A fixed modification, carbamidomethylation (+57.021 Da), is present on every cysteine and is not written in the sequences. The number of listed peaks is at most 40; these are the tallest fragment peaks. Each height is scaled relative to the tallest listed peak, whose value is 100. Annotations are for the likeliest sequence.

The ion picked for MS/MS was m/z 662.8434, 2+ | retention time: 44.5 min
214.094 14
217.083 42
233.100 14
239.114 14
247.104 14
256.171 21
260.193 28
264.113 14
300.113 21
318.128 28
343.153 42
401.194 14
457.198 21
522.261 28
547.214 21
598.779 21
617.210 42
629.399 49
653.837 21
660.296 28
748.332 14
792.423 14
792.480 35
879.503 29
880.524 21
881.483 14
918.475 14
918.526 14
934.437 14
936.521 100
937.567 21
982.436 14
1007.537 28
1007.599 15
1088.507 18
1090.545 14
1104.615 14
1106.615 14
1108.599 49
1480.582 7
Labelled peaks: {"y2": 260.193, "y6": 629.399, "y8": 879.503, "y9": 936.521, "y10": 1007.537, "y11": 1108.599, "b2": 217.083, "b3": 318.128, "parent-H2O²⁺": 653.837}
Ranked matches:
- SETAGSYGQALLK (99%)
Calculated mass: 1323.6670 Da
Mass error: +3.9 ppm
Bonds covered: 6 of 12
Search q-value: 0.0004
Source protein: Annexin (GSONMT00063397001, A0A060X739)
Precursor neutral mass: 1323.672 Da
Order not shown by the fragments: S1-E2, S6-Y7, G8-L11, L12-K13

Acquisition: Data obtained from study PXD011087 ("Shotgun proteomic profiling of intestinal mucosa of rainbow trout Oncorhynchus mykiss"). In terms of species, the sample is from Oncorhynchus mykiss. The protease here was trypsin. Acquisition instrument: TripleTOF 5600.